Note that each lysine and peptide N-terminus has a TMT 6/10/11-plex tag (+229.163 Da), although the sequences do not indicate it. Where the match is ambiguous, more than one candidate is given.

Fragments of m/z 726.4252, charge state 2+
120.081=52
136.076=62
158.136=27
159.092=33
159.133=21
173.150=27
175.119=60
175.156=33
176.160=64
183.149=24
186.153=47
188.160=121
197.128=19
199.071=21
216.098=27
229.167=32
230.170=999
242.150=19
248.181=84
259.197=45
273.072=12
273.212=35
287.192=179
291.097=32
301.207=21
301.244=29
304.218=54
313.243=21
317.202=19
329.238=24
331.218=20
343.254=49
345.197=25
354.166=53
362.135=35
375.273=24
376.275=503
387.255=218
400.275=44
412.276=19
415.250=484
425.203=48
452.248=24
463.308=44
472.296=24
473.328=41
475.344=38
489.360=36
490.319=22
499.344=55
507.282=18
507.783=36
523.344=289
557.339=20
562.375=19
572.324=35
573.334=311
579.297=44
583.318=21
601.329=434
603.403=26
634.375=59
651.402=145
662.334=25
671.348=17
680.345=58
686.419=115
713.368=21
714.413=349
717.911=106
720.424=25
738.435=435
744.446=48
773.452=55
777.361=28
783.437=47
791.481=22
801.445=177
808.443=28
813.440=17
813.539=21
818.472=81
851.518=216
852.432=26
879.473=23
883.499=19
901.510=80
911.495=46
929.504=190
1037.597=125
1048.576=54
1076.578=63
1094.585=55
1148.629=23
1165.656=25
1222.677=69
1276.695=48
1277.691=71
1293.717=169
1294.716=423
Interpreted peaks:
m/z 376.275: y1
m/z 523.344: y2
m/z 651.402: y3
m/z 738.435: y4
m/z 851.518: y5
m/z 1037.597: y6
m/z 1165.656: y7
m/z 287.192: b1
m/z 415.250: b2
m/z 601.329: b3
m/z 714.413: b4
m/z 801.445: b5
m/z 929.504: b6
m/z 1076.578: b7
m/z 634.375: y3-NH3
m/z 720.424: y4-H2O
m/z 1148.629: y7-NH3
m/z 583.318: b3-H2O
m/z 783.437: b5-H2O
m/z 911.495: b6-H2O
m/z 259.197: a1
m/z 387.255: a2
m/z 573.334: a3
m/z 686.419: a4
m/z 773.452: a5
m/z 901.510: a6
m/z 1048.576: a7
m/z 717.911: p-NH3++
m/z 216.098: internal SQ
m/z 120.081: Imm-F
m/z 159.092: Imm-W
m/z 230.170: tag ion
Candidate peptides:
- GQWLSQFK: 99%
Mods: only the fixed ones
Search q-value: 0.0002

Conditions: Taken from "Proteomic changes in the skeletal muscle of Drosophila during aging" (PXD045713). The sample originates from Drosophila melanogaster. Digestion was done with trypsin. The instrument in this experiment was Orbitrap Fusion; ions were fragmented by HCD.